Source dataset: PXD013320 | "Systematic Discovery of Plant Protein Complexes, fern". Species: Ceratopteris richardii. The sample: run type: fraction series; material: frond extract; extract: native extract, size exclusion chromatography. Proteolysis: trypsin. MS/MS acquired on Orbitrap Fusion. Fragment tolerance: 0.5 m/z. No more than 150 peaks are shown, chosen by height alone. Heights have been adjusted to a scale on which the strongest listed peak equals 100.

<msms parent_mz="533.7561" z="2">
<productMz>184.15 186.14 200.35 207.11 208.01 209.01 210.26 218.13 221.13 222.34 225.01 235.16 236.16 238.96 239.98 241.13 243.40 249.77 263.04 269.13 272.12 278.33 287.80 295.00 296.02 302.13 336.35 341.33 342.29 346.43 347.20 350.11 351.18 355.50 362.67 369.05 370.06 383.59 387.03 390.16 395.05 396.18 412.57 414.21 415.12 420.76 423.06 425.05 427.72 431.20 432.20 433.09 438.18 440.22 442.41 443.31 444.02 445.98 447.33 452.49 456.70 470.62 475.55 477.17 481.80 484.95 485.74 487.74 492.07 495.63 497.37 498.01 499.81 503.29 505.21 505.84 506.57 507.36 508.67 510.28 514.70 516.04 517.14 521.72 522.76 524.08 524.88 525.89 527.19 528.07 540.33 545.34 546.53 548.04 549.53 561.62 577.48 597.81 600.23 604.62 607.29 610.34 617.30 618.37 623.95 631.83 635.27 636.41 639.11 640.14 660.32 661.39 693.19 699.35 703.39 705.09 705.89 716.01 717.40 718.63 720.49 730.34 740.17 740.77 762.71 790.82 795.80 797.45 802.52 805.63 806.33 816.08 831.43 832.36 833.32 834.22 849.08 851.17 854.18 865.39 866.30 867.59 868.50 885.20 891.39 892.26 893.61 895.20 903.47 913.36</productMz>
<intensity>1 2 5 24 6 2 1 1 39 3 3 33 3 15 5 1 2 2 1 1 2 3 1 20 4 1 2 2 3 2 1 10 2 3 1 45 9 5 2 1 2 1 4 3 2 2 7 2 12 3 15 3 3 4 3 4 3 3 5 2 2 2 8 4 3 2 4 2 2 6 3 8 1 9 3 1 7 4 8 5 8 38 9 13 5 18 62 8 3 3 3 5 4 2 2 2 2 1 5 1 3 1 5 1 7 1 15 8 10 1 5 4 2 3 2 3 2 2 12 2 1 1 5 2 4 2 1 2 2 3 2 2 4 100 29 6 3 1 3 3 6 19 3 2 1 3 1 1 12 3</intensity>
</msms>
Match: YADGDLPTSK 0.99
Mods: none
Formula: C46H71N11O18
Calculated monoisotopic mass: 1065.4979 Da
Precursor mass error: -0.2 ppm
Matched intensity: 33%
Bond coverage: 6 of 9
Organism: Ceratopteris richardii
Observed mass: 1065.498 Da
Marked peaks:
207.11 → a(2)
235.16 → b(2)
350.11 → b(3)
351.18 → b(3)+i
414.21 → y(4)-H2O
432.20 → y(4)
433.09 → y(4)+i
524.88 → p-H2O^2
545.34 → y(5)
617.30 → b(6)-H2O
618.37 → b(6)-H2O+i
635.27 → b(6)
636.41 → b(6)+i
660.32 → y(6)
699.35 → y(7)-H2O
717.40 → y(7)
832.36 → y(8)
903.47 → y(9)